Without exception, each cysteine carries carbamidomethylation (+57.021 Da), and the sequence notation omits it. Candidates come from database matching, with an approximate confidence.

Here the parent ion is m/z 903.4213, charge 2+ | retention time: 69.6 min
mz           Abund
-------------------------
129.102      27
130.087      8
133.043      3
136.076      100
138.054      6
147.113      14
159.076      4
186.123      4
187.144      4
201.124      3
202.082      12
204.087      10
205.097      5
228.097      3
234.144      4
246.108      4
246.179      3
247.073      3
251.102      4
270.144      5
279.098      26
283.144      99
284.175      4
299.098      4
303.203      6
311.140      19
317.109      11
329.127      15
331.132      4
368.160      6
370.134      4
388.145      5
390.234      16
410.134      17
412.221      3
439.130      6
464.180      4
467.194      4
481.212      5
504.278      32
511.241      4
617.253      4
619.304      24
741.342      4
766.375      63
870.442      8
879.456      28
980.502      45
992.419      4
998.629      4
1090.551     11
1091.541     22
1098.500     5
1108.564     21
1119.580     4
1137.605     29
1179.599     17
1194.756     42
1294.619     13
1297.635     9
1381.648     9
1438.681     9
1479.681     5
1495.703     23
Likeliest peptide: YFGGSDAQTIFDNSGVK (confident)
Mass error: +0.7 ppm | Bonds covered: 15 of 16 | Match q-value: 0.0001 | Observed mass: 1804.828 Da | Residues whose order the peaks leave open: Y1-F2
Explained peaks: y1-H2O at 129.102; y1-NH3 at 130.087; Imm-Y at 136.076; y1 at 147.113; int NS at 202.082; int FG at 205.097; y2 at 246.179; a2 at 283.144; int DNS-H2O at 299.098; y3 at 303.203; b2 at 311.140; int DNS at 317.109; b3 at 368.160; y4 at 390.234; int FDNS at 464.180; y5 at 504.278; y6 at 619.304; y7 at 766.375; y8 at 879.456; y9 at 980.502; y10-H2O at 1090.551; y10-NH3 at 1091.541; y10 at 1108.564; y11 at 1179.599; y12 at 1294.619; y13 at 1381.648; y14 at 1438.681; y15 at 1495.703

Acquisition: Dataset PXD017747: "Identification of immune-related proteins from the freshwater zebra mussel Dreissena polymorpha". Source species: Dreissena polymorpha. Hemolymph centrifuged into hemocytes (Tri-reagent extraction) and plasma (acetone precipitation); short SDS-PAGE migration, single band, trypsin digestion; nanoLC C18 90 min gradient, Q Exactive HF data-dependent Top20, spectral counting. Proteolytic enzyme: trypsin. Analysis was carried out on Q Exactive HF.